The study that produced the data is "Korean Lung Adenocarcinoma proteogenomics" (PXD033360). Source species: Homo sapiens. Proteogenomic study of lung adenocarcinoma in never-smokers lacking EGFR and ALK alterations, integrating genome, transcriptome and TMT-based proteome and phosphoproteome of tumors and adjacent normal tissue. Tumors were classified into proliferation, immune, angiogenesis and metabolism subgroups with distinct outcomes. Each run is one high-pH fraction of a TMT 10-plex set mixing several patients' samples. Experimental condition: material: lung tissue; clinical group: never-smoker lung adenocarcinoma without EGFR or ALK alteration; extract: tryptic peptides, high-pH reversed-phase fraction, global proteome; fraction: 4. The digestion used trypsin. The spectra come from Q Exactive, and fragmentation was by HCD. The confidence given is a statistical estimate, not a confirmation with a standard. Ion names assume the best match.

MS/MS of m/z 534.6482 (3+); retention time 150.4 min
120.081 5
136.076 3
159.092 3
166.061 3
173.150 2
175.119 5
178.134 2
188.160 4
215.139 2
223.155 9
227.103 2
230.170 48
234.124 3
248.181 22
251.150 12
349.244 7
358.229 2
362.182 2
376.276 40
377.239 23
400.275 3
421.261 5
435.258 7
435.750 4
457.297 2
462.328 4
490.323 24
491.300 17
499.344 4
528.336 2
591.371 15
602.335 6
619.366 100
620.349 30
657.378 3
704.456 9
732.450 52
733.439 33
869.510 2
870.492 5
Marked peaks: F immonium (120.081), internal LH-CO (223.155), tag ion (230.170), internal LH (251.150), a1 (349.244), y1 (376.276), b1 (377.239), b5 2+ (435.258), y5 2+ (435.750), a2 (462.328), b2 (490.323), y2 (491.300), a3 (591.371), y3-H2O (602.335), b3 (619.366), y3 (620.349), a4 (704.456), b4 (732.450), b5 (869.510), y5 (870.492)
Rank 1: [TMT6plex]-FLELHLEDK[TMT6plex]
Probability correct: 99%
Molecular formula: C69[13C]8H122N14[15N]2O20 | Precursor mass error: -0.2 ppm | Explained intensity: 80% | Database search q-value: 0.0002 | Taxon: Homo sapiens | Order not shown by the fragments: none